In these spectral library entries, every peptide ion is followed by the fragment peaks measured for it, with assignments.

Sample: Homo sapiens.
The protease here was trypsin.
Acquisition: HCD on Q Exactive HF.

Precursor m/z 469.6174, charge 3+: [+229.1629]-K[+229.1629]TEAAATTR
112.087 20 Imm-R-NH3
115.087 15 int AA-CO
116.071 16
143.081 6 int AA
144.077 9
157.108 8 y1-H2O
158.092 35 y1-NH3
173.092 7 int AT
175.119 100 y1
176.160 7
186.153 7
188.160 8
203.102 7 int TT
208.524 30
230.170 77 cleaved tag
241.129 8
247.197 11
259.140 20 y2-NH3
276.166 8 y2
280.220 24
294.217 11 b1++
302.134 7 int TEA
330.744 8
358.229 8
360.188 10 y7++
395.266 29
409.263 61 b3++
415.250 10
430.784 17
436.760 11
437.263 95
444.781 68 b4++
448.251 11 y4
454.941 13
466.303 23
471.294 6 b5-H2O++
480.300 98 b5++
501.821 14
515.819 35 b6++
519.289 14 y5
528.333 7
529.337 10
544.329 6
546.299 8
552.344 11
557.336 16 b7-H2O++
566.343 8 b7++
589.339 11
590.325 29 y6
603.345 9
616.370 7
616.850 10
624.858 31
625.359 60
715.393 12
718.396 16
719.366 12 y7
776.388 7
820.416 27 y8
1090.585 22
1092.579 24
1094.587 9
1096.605 20
1098.598 11
How sure: 0.99

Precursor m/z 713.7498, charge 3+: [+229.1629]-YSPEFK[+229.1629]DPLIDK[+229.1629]
110.072 100
120.081 8 Imm-F
136.076 5 Imm-Y
173.150 7
176.160 3
176.166 4
183.150 4
186.153 5
188.160 4
209.140 5
211.144 4
224.114 6
230.170 79 cleaved tag
230.177 23
235.083 4
248.181 7
248.187 7
252.109 4
315.259 3
343.255 3
365.239 9 a1
376.276 42 y1
384.296 19
393.234 15 b1
418.239 6
447.249 12
447.767 4
452.271 5 a2
455.763 9
469.761 14
475.260 16
480.266 12 b2
491.303 12 y2
497.381 6
560.349 11
588.344 39
604.387 8 y3
611.423 16
620.361 3 int FK[+229.1629]D
627.368 5
659.419 5
663.361 25 b7++
678.366 3 a4
687.412 35
704.439 3
706.362 5 b4
717.470 3 y4
726.450 7
763.418 5
773.460 9
800.452 4
801.455 86
814.524 35 y5
846.456 7 int PEFK[+229.1629]D
855.492 5
876.503 4
921.488 4
933.489 6
956.539 5
1096.552 4
1103.609 14
1167.589 3
1168.587 5
1171.598 8
How sure: 0.99

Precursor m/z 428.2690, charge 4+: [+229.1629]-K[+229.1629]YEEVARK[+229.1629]
110.072 5
115.087 3
136.076 10 Imm-Y
173.150 4
175.119 7
176.160 3
185.128 4
186.153 4
188.160 10
219.655 6
229.167 4
230.170 100 cleaved tag
233.652 10
280.220 9
293.113 3
294.218 4 b1++
301.243 4
329.238 9
343.254 3
345.224 5
351.745 11 y4++
361.752 7
375.750 7 b2++
376.276 31 y1
416.266 5 y5++
426.273 11
440.271 27 b3++
451.603 38
466.298 11
474.267 3
490.307 4
490.794 18
494.301 6
504.792 32 b4++
505.318 10
512.305 4
513.332 5
515.350 8 y2-NH3
517.980 10
518.314 16
537.336 6
540.328 6
554.327 8 b5++
562.320 8 y7++
586.388 16 y3-NH3
597.837 7
598.337 12
633.377 3
685.454 4 y4-NH3
689.390 4
691.901 3
697.402 5
697.425 4
697.450 7
697.905 7
698.402 13
700.414 9
700.464 6
701.458 3
851.450 4
1123.630 4 y7
1235.675 4
1238.668 4
1244.704 4
How sure: 0.99

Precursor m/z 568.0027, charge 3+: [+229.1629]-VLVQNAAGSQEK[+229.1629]
158.092 7 int NA-CO
173.150 5
176.160 3
181.061 5
186.087 5 int NA
186.153 5
188.160 6
198.087 6 int SQ-H2O
208.694 8
216.098 4 int SQ
225.098 6
226.082 16
230.170 97 cleaved tag
230.176 4
241.082 4
243.109 12 int QN
252.098 5
301.243 9 a1
308.187 7 y3-H2O++
315.259 12
325.150 3
328.677 4
329.238 30 b1
335.228 10
343.254 23
376.276 76 y1
392.250 11
414.327 5 a2
419.255 3
427.769 10
441.319 6
442.322 98 b2
456.338 9
460.224 4
487.308 10 y2-H2O
491.302 4
505.318 44 y2
513.396 9 a3
540.389 4
541.391 100 b3
557.386 4
558.418 12
578.335 7
616.350 21 y3-NH3
633.377 15 y3
641.454 4 a4
646.360 4
663.423 4
669.450 67 b4
679.382 12
720.409 10 y4
755.499 5 a5
759.450 10
766.465 3 b5-NH3
777.428 26 y5
783.492 30 b5
792.465 12
848.468 15 y6
854.530 9 b6
905.551 7
925.567 5 b7
976.587 15
977.587 23
979.596 13
How sure: 0.99

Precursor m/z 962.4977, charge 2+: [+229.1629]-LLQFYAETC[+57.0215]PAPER
110.072 3
112.087 3 Imm-R-NH3
116.071 4
120.081 4 Imm-F
133.043 4 Imm-C(cam)
136.076 11 Imm-Y
158.092 2 y1-NH3
173.150 8
175.119 22 y1
176.160 2
186.153 8
188.160 4
199.108 8 int PE-CO
208.255 4
226.119 2
227.103 10 int PE
229.167 2
230.170 100 cleaved tag
230.177 11
242.150 5 int LQ
244.129 4
248.181 2
269.124 3
284.124 3
315.259 30 a1
329.128 6 int C[+57.0215]PA
341.182 5
342.270 3
343.254 49 b1
366.177 4
376.276 4
384.188 26 y3-NH3
401.214 8 y3
422.171 3
428.343 6 a2
456.338 23 b2
473.365 5
552.279 6 y5-NH3
556.403 6 a3
569.305 11 y5
584.397 28 b3
618.312 6
703.471 6 a4
729.334 4 y6
731.396 4
731.466 18 b4
830.383 11 y7
866.535 5 a5
894.529 11 b5
965.566 6 b6
1030.462 6 y9
1094.608 6 b7
1193.527 7 y10
1195.656 3 b8
1340.595 8 y11
1451.634 3 y12-NH3
1468.652 4 y12
1469.654 5 y12 M+1
1581.739 5 y13
1582.740 8 y13 M+1
1695.822 3
1766.860 6
1769.868 8
1770.870 11
How sure: 0.99